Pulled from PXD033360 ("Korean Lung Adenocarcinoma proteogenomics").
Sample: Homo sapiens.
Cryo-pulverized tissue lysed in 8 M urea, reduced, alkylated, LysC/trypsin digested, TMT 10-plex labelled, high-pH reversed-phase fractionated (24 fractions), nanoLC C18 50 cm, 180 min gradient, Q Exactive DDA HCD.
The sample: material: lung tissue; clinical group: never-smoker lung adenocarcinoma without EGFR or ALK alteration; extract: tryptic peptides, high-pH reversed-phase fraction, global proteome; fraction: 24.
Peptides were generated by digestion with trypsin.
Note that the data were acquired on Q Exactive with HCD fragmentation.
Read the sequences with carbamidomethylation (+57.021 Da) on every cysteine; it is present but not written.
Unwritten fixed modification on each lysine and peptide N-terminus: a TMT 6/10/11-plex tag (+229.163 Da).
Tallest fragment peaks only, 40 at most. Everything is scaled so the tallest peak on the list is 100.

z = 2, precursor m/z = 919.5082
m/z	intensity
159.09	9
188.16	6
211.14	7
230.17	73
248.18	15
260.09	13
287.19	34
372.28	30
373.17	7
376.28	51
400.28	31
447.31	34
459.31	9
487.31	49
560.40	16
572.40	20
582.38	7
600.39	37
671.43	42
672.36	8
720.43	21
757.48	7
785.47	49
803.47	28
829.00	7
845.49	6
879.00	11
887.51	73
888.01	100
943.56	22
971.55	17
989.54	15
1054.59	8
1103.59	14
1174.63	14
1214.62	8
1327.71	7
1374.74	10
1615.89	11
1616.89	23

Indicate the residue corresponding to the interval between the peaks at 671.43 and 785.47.
Observed difference: 114.04. Matching residue: asparagine (N). Residue mass: 114.04.

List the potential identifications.
GISLANWM(+15.99)CLAK
Confidence: 0.99

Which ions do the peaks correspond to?
376.28 -> y1+, 447.31 -> y2+, 560.40 -> y3+, 720.43 -> y4+, 287.19 -> b1+, 400.28 -> b2+, 487.31 -> b3+, 600.39 -> b4+, 671.43 -> b5+, 785.47 -> b6+, 971.55 -> b7+, 803.47 -> y5-CH4SO+, 989.54 -> y6-CH4SO+, 1103.59 -> y7-CH4SO+, 1174.63 -> y8-CH4SO+, 1374.74 -> y10-CH4SO+, 582.38 -> b4-H2O+, 1054.59 -> b8-CH4SO+, 1214.62 -> b9-CH4SO+, 1327.71 -> b10-CH4SO+, 372.28 -> a2+, 459.31 -> a3+, 572.40 -> a4+, 757.48 -> a6+, 943.56 -> a7+, 887.51 -> p-CH4SO++, 159.09 -> imm. W, 230.17 -> tag ion, 888.01 -> p-CH4SO++ iso1

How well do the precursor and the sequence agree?
The computed m/z is 919.5071; the error is therefore +1.2 ppm.

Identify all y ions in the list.
y1, y2, y3 and y4.

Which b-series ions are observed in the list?
b1, b2, b3, b4, b5, b6 and b7.

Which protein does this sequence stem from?
Lysozyme C (LYZ, P61626), residues 40 to 51.